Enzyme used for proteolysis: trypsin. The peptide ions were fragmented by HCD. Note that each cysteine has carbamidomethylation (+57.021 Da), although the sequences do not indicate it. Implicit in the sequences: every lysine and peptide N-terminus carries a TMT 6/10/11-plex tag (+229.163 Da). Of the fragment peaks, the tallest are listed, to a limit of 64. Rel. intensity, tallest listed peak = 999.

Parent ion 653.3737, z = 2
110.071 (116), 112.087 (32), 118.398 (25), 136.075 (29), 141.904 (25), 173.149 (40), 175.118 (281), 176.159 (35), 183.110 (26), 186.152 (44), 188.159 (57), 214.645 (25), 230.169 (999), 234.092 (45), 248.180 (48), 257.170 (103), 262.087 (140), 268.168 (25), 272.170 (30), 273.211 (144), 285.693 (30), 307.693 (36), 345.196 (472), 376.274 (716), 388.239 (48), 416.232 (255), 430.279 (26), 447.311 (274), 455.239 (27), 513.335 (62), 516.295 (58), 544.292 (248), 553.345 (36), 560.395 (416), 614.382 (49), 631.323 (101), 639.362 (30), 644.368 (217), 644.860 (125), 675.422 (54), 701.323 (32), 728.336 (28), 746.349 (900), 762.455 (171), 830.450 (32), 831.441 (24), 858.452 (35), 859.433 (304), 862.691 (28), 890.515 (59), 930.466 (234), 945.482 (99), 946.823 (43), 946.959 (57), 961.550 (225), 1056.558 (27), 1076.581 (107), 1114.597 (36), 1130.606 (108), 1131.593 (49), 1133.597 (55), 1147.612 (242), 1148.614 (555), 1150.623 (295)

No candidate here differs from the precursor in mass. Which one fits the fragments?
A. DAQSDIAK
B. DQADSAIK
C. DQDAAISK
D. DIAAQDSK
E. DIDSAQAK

It is A, DAQSDIAK. A count of matched b and y ions gives 14 for A, 8 for B, 4 for C, 4 for D and 6 for E.

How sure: almost certain
Annotated peaks: 376.274 y1 +K, 447.311 y2 +A, 560.395 y3 +I, 675.422 y4 +D, 762.455 y5 +S, 890.515 y6 +Q, 961.550 y7 +A, 345.196 b1 +D, 416.232 b2 +A, 544.292 b3 +Q, 631.323 b4 +S, 746.349 b5 +D, 859.433 b6 +I, 930.466 b7 +A, 728.336 b5-18, 388.239 a2, 516.295 a3, 831.441 a6, 644.368 parent-18^2, 644.860 parent-17^2, 230.169 intact tag